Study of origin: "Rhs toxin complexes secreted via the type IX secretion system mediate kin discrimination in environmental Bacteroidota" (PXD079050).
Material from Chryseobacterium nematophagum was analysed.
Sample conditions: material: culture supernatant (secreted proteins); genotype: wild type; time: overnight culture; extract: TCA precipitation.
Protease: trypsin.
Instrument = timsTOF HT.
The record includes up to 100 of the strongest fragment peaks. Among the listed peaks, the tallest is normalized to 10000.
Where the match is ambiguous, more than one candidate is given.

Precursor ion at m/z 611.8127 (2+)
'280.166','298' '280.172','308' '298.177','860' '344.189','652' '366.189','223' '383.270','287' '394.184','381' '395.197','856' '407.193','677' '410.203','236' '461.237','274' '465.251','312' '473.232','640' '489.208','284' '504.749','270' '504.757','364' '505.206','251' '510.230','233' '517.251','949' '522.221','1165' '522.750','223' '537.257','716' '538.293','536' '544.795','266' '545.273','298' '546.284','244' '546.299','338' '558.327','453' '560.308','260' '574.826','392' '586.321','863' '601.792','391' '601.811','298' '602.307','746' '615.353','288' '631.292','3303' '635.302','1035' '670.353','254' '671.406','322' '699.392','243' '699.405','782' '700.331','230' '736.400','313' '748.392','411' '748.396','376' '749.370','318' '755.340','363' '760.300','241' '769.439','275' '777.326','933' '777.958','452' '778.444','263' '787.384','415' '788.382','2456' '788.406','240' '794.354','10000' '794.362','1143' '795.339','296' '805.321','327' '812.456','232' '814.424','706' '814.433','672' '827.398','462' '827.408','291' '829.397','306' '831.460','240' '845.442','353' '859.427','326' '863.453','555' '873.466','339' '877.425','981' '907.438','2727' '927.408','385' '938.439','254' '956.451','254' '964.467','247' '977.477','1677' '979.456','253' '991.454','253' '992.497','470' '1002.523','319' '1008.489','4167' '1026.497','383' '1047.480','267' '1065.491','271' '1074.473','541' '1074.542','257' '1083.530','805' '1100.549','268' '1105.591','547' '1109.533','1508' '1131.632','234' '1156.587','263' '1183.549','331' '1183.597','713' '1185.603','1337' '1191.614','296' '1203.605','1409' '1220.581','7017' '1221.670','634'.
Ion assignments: [(517.25, "y4"), (631.29, "y5"), (794.35, "y6"), (907.44, "y7"), (1008.49, "y8"), (504.75, "y8++"), (1109.53, "y9"), (777.33, "y6-NH3"), (991.45, "y8-NH3"), (298.18, "b3-H2O")]
Matches:
- ITTIYNNNNR (prob. 99%)
Matched intensity: 34% | Backbone bonds with an ion: 6 of 9 | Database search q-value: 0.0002 | Organism: Chryseobacterium nematophagum | Measured neutral mass: 1221.611 Da | Order taken from the database: N7-R10
Probably co-isolated: HGAQSFGAGNFK (2+), giving b4 394.18, y8 827.41, b10 927.41, y10 1026.50, b11 1074.47, y11 1083.53